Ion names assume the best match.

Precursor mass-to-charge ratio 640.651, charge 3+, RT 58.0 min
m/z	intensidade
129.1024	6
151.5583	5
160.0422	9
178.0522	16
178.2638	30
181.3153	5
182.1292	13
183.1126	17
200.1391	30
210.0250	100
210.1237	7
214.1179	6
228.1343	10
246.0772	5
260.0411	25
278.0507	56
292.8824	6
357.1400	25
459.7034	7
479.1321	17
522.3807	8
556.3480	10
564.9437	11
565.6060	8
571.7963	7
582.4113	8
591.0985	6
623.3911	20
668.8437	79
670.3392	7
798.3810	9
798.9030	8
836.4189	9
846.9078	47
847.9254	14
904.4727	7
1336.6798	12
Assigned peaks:
904.4727	y7
571.7963	y9++
1336.6798	y11
668.8437	y11++
798.3810	y14++
846.9078	y15++
564.9437	y15+++
228.1343	b2
210.1237	b2-H2O
200.1391	a2
357.1400	int(PGSD)
Plausible peptides:
* QVPGSDPPTHEFLWGPR: 0.90
Modified residues: none | Theoretical neutral mass: 1918.9326 Da | Explained intensity: 36% | Stretches of unproven order: Q1-V2, G4-D6, T9-H10, E11-R17

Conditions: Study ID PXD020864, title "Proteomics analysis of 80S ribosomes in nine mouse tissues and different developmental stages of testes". The biological material was derived from Mus musculus. Sample conditions: material: testis; time: 4 weeks postnatal; extract: 80S ribosome (monosome) proteins. Protease used: trypsin. Instrument: Orbitrap Fusion Lumos; fragmentation: HCD.